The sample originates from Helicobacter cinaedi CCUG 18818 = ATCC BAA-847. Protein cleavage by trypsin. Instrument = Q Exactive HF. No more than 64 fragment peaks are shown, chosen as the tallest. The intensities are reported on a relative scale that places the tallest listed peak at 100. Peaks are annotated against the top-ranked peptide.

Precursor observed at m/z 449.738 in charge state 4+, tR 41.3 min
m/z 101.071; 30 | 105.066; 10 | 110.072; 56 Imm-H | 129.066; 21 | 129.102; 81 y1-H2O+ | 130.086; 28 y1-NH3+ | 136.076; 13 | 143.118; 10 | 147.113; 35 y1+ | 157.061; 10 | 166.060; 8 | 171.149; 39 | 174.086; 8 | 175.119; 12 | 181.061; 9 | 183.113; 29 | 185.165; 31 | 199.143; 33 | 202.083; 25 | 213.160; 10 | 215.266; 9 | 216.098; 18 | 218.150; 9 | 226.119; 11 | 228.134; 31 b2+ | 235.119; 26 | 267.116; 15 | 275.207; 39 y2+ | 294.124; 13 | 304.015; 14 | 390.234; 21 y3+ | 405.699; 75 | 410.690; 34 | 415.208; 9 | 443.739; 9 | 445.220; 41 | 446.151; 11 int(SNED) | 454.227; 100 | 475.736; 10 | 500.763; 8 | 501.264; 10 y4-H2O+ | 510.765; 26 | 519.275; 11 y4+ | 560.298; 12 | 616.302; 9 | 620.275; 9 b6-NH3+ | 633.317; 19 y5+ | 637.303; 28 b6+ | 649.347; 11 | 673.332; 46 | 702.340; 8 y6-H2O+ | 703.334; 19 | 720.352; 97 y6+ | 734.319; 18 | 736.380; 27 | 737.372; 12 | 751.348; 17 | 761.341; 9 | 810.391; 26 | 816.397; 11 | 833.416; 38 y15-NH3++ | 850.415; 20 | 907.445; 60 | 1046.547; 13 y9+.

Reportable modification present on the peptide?
No reportable modification.

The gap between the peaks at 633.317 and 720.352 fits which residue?
Difference 87.035, in line with serine (S) (residue mass 87.032).

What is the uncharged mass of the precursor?
Neutral mass: 1794.923 Da; formula: (m/z − 1.00728) × 4.

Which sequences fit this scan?
INSNAHINVLSNEDKK
Certainty: 0.99
Next best: n/a

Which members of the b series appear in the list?
b2 and b6.

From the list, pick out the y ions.
y1, y2, y3, y4, y5, y6 and y9.

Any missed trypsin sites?
1, namely after K15.